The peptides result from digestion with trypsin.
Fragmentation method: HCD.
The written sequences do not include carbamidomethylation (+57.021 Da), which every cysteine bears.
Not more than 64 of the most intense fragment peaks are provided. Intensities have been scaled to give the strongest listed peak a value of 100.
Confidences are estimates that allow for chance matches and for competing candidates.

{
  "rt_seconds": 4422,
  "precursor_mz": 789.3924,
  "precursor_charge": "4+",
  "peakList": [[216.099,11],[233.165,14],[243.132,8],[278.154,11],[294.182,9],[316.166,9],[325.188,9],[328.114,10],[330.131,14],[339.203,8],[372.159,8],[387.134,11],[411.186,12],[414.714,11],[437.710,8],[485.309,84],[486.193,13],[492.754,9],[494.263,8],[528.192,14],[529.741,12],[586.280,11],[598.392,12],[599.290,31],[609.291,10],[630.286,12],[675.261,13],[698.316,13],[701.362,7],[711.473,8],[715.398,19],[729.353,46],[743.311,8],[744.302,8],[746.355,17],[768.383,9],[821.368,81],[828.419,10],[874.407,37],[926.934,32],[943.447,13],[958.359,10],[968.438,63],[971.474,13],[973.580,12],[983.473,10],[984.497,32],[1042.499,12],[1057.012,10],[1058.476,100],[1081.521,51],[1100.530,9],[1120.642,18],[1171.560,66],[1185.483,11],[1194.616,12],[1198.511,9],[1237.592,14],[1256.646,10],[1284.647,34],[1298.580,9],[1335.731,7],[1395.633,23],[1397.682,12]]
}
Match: CPEVLFQPAFIGMEGAGIHETTYQSIMK
Confidence: 0.90
Elemental formula: C141H216N34O42S3; Error: +13.7 ppm; Share of listed intensity explained: 26%; Cleavages seen: 12 of 27; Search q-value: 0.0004; Measured neutral mass: 3153.540 Da
Ions assigned: y2 = 278.154; y9 = 1100.530; y10 = 1237.592; y14^2+ = 768.383; y17^2+ = 926.934; y18^2+ = 983.473; y19^2+ = 1057.012; b3 = 387.134; b5 = 599.290; b6 = 746.355; b7 = 874.407; b8 = 971.474; b9 = 1042.499; b10-18 = 1171.560; b11-18 = 1284.647; int(PAF) = 316.166